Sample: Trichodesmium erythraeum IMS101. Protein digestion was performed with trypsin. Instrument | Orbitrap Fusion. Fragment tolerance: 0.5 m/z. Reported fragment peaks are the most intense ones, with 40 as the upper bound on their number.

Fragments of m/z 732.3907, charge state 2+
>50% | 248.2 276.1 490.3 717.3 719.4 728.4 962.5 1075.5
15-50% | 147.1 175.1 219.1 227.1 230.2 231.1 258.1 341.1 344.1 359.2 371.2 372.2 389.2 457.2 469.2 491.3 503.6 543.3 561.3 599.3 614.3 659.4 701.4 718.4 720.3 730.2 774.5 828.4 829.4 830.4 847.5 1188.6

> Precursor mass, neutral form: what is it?
A neutral mass of 1462.767 Da follows from (m/z − 1.00728) × 2.

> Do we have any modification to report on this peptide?
No, nothing to report.

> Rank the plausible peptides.
1) QFLIDQGTALETK: 0.99

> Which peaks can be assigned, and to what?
{"y1": 147.1, "y2": 248.2, "y4": 490.3, "y5": 561.3, "y7": 719.4, "y8": 847.5, "y9": 962.5, "y10": 1075.5, "y11": 1188.6, "b2": 276.1, "b3": 389.2, "y2-18": 230.2, "y2-17": 231.1, "y3-18": 359.2, "y5-18": 543.3, "y7-18": 701.4, "y12-18(2+)": 659.4, "b2-18": 258.1, "b3-18": 371.2, "b3-17": 372.2, "b5-18": 599.3, "y7 M+1": 720.3}